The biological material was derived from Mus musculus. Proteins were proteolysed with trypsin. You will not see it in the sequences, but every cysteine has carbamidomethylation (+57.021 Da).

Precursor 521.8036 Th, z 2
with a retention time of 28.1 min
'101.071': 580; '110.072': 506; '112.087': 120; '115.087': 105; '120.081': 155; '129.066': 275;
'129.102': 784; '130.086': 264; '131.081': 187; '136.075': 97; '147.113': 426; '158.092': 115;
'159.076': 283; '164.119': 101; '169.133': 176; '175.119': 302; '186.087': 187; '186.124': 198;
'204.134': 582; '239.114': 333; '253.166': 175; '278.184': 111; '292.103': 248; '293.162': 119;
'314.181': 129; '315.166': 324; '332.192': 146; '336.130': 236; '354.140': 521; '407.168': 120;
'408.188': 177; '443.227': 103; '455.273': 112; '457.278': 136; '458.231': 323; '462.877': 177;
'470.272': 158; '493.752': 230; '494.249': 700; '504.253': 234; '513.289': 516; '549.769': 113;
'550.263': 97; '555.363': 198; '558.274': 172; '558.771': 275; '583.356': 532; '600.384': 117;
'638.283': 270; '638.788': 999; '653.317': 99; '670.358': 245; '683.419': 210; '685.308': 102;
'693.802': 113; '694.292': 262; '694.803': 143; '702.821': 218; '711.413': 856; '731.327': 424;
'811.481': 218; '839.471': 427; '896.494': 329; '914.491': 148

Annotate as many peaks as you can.
147.113 = y1, 204.134 = y2, 332.192 = y3, 470.272 = b4, 583.356 = b5, 711.413 = b6, 839.471 = b7, 896.494 = b8, 129.102 = y1-18, 130.086 = y1-17, 186.124 = y2-18, 314.181 = y3-18, 315.166 = y3-17, 443.227 = y4-17, 253.166 = b2-17, 555.363 = a5, 683.419 = a6, 811.481 = a7, 513.289 = precursor-17(2+), 101.071 = imm(Q), 112.087 = imm(R-17)

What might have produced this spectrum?
1) LREALQQGK | 99%

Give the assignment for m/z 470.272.
It is b4 at m/z 470.272: the first 4 residues (LREA), charge 1+.